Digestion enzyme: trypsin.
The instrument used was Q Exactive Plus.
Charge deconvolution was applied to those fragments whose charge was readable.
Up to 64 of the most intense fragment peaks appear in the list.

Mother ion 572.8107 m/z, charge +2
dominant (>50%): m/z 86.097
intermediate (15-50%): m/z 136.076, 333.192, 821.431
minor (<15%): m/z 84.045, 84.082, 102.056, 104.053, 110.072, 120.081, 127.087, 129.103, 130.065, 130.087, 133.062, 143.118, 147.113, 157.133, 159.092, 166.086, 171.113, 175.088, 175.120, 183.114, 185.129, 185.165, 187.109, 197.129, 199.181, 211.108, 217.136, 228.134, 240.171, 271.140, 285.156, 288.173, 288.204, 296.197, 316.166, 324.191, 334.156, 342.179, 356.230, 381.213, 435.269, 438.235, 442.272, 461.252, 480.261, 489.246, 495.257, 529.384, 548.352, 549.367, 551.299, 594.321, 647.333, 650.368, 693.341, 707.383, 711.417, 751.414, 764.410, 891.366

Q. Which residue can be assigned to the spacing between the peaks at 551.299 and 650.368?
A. They sit 99.069 apart, and that matches valine (V) (residue mass 99.068).

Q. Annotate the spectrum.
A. 147.113 [y1]; 333.192 [y2]; 480.261 [y3]; 551.299 [y4]; 650.368 [y5]; 707.383 [y6]; 764.410 [y7]; 821.431 [y8]; 211.108 [b2]; 324.191 [b3]; 381.213 [b4]; 438.235 [b5]; 495.257 [b6]; 594.321 [b7]; 129.103 [y1-H2O]; 130.087 [y1-NH3]; 316.166 [y2-NH3]; 84.045 [a1]; 183.114 [a2]; 296.197 [a3]; 143.118 [internal LG-CO]; 171.113 [internal LG]; 228.134 [internal LGG]; 271.140 [internal GGGV]; 285.156 [internal LGGG]; 334.156 [internal FW]; 84.082 [immonium K-NH3]; 86.097 [immonium L/I]; 120.081 [immonium F]; 159.092 [immonium W]

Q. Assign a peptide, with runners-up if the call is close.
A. {"(pyro)-QVLGGGVAFWK": "99%"}

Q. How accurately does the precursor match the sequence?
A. m/z calculated: 572.8111. Resulting error: -0.7 ppm.